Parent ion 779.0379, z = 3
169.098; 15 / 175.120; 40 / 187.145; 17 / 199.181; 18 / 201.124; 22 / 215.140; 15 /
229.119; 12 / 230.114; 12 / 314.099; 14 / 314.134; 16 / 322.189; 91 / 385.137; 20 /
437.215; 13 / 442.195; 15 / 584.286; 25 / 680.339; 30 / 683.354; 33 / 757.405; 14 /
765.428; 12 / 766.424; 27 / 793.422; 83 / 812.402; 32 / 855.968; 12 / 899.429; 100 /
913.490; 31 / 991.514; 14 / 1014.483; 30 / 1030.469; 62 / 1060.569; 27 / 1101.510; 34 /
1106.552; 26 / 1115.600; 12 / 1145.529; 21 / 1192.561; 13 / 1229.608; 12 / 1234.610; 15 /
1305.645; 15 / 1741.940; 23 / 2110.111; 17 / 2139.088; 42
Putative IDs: {"LTAAHADLPTDQAMSEVFDFR": 0.99}
Calculated monoisotopic mass: 2334.0950 Da
Error: -1.4 ppm
Backbone bonds with an ion: 13 of 20
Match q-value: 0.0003
Organism: Streptomyces rimosus
Neutral mass: 2334.092 Da
Order not shown by the fragments: L1-T2, A3-D7, P9-D11
Annotation: 175.120 = y1+, 187.145 = a2+, 201.124 = int(DL-CO), 215.140 = b2+, 229.119 = int(DL), 314.134 = int(PTD), 322.189 = y2+, 437.215 = y3+, 442.195 = int(PTDQ), 584.286 = y4+, 680.339 = b7+, 683.354 = y5+, 765.428 = a8+, 793.422 = b8+, 812.402 = y6+, 899.429 = y7+, 1030.469 = y8+, 1101.510 = y9+, 1106.552 = b11+, 1234.610 = b12+, 1305.645 = b13+

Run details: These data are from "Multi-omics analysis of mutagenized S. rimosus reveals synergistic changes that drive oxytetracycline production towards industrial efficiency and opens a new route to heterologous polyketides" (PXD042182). The sample analysed here came from Streptomyces rimosus subsp. rimosus. The sample: material: cells. Cleavage enzyme: trypsin. The peptides were measured on Q Exactive HF. Fragments with a clear isotope pattern were recalculated as singly charged ions.